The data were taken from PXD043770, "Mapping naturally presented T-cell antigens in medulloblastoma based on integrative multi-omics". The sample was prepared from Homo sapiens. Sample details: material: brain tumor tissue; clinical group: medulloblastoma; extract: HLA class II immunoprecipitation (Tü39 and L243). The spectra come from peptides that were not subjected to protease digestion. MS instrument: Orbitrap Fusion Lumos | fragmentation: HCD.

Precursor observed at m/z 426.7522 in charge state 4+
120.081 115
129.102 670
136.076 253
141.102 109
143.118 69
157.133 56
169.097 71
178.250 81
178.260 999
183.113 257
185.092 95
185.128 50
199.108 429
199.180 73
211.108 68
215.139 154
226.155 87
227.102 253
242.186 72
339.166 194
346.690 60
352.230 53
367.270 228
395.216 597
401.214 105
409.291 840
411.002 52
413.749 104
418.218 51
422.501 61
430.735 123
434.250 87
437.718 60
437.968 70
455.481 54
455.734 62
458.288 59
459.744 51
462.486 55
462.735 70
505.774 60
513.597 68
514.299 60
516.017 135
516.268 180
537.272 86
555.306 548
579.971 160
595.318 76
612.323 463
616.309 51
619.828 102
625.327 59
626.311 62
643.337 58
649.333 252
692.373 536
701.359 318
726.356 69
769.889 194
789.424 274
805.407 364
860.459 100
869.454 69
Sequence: TM[+15.9949]KIKIIAPPERKY, 0.90
Mods: oxidation on M2 | Chemical formula: C78H134N20O20S | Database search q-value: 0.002 | Precursor neutral mass: 1702.980 Da
Fragment matches:
m/z 595.318: y4
m/z 692.373: y5
m/z 346.690: y5(2+)
m/z 789.424: y6
m/z 395.216: y6(2+)
m/z 860.459: y7
m/z 430.735: y7(2+)
m/z 458.288: b8(2+)
m/z 185.092: b2-CH4SO
m/z 136.076: Imm-Y